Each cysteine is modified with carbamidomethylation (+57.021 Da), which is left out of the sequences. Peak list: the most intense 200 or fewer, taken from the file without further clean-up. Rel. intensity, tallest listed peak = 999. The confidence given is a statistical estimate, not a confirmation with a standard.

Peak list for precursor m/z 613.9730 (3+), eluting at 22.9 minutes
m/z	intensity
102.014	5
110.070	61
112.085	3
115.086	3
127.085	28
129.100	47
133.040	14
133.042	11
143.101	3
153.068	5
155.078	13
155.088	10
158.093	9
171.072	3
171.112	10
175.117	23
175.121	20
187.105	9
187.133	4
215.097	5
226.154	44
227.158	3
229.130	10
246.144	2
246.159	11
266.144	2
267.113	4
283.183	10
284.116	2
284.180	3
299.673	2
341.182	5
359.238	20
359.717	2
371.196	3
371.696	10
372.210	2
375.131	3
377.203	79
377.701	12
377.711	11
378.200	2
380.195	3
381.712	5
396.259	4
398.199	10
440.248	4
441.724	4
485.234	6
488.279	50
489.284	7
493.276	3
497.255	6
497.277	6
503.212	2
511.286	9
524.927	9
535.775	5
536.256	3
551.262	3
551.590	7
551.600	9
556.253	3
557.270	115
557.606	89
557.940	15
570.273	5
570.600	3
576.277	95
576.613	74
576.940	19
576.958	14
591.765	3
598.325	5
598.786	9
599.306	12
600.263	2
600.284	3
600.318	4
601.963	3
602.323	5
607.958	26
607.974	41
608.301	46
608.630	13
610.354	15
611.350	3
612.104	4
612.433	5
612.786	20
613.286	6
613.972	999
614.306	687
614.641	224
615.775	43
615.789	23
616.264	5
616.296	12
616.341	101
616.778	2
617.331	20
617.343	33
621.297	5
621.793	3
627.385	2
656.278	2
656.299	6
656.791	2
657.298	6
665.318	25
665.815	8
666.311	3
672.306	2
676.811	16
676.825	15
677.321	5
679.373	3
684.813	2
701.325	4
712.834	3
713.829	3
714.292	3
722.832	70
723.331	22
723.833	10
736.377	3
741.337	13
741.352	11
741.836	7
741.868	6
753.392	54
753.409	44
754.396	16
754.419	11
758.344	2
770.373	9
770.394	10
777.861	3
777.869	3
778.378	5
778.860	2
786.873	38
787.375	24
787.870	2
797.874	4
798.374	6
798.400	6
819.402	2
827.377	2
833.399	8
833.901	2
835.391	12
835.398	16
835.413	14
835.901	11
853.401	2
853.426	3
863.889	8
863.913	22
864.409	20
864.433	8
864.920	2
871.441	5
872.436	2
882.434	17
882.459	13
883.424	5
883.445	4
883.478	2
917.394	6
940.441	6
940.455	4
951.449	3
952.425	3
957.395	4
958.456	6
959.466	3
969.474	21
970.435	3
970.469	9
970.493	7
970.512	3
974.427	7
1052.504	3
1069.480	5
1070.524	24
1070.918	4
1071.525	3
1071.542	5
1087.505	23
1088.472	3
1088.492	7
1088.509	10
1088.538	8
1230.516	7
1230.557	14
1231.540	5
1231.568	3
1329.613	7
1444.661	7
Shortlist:
#1 LGPKDVCTSEHQELAR 99%
PTMs: only the fixed ones; Error: +1.5 ppm; Matched intensity: 86%
Fragment annotation:
m/z 175.117: y1
m/z 246.159: y2
m/z 359.238: y3
m/z 488.279: y4
m/z 616.341: y5
m/z 753.392: y6
m/z 377.203: y6++
m/z 882.434: y7
m/z 441.724: y7++
m/z 969.474: y8
m/z 485.234: y8++
m/z 1070.524: y9
m/z 535.775: y9++
m/z 1230.557: y10
m/z 615.775: y10++
m/z 1329.613: y11
m/z 665.318: y11++
m/z 1444.661: y12
m/z 722.832: y12++
m/z 786.873: y13++
m/z 835.398: y14++
m/z 557.270: y14+++
m/z 863.913: y15++
m/z 576.277: y15+++
m/z 171.112: b2
m/z 396.259: b4
m/z 511.286: b5
m/z 610.354: b6
m/z 770.394: b7
m/z 871.441: b8
m/z 958.456: b9
m/z 1087.505: b10
m/z 676.811: b12++
m/z 741.337: b13++
m/z 797.874: b14++
m/z 833.399: b15++
m/z 158.093: y1-NH3
m/z 229.130: y2-NH3
m/z 598.325: y5-H2O
m/z 599.306: y5-NH3
m/z 299.673: y5-H2O++
m/z 736.377: y6-NH3
m/z 864.433: y7-H2O
m/z 951.449: y8-H2O
m/z 952.425: y8-NH3
m/z 1052.504: y9-H2O
m/z 656.299: y11-H2O++
m/z 656.791: y11-NH3++
m/z 713.829: y12-H2O++
m/z 714.292: y12-NH3++
m/z 777.869: y13-H2O++
m/z 778.378: y13-NH3++
m/z 493.276: b5-H2O
m/z 853.426: b8-H2O
m/z 940.441: b9-H2O
m/z 1069.480: b10-H2O
m/z 607.974: p-H2O+++
m/z 608.301: p-NH3+++
m/z 613.972: p+++
m/z 127.085: int(GP-CO)
m/z 155.078: int(GP)
m/z 226.154: int(PK)
m/z 267.113: int(EH)
m/z 341.182: int(PKD)
m/z 371.196: int(QEL)
m/z 375.131: int(DVC)
m/z 398.199: int(GPKD)
m/z 440.248: int(PKDV)
m/z 600.284: int(PKDVC)
m/z 701.325: int(PKDVCT)
m/z 110.070: immonium H
m/z 112.085: immonium R-NH3
m/z 133.042: immonium C(cam)
m/z 227.158: int(PK) isotope
m/z 377.701: y6++ isotope
m/z 377.711: y6++ isotope
m/z 378.200: y6++ 2nd isotope
m/z 489.284: y4 isotope
m/z 557.606: y14+++ isotope
m/z 557.940: y14+++ 2nd isotope
m/z 576.613: y15+++ isotope
m/z 576.940: y15+++ 2nd isotope
m/z 600.318: y5-NH3 isotope
m/z 608.630: p-NH3+++ isotope
m/z 611.350: b6 isotope
m/z 614.306: p+++ isotope
m/z 614.641: p+++ 2nd isotope
m/z 617.343: y5 isotope
m/z 665.815: y11++ isotope
m/z 666.311: y11++ 2nd isotope
m/z 677.321: b12++ isotope
m/z 723.331: y12++ isotope
m/z 723.833: y12++ 2nd isotope
m/z 741.836: b13++ isotope
m/z 754.396: y6 isotope
m/z 787.375: y13++ isotope
m/z 787.870: y13++ 2nd isotope
m/z 798.374: b14++ isotope
m/z 833.901: b15++ isotope
m/z 835.901: y14++ isotope
m/z 864.409: y15++ isotope
m/z 864.920: y15++ 2nd isotope
m/z 872.436: b8 isotope
m/z 883.424: y7 isotope
m/z 883.445: y7 isotope
m/z 959.466: b9 isotope
m/z 970.469: y8 isotope
m/z 970.493: y8 isotope
m/z 1071.525: y9 isotope
m/z 1071.542: y9 isotope
m/z 1088.492: b10 isotope
m/z 1088.509: b10 isotope
m/z 1231.540: y10 isotope
m/z 1231.568: y10 isotope

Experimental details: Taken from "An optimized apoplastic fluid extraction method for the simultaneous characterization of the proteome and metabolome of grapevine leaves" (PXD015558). Species: Vitis vinifera. Apoplastic fluid from vacuum-infiltrated leaves; proteins precipitated with ammonium acetate in methanol, separated by 1D gel into two fractions, in-gel trypsin digestion; nanoLC425 Eksigent coupled to a TripleTOF 6600, search against NCBI Vitis vinifera. The sample: material: leaf apoplastic fluid; extract: apoplastic proteins, methanol/ammonium acetate precipitated, in-gel trypsin digest. Digestion enzyme: trypsin. The instrument used was TripleTOF 6600.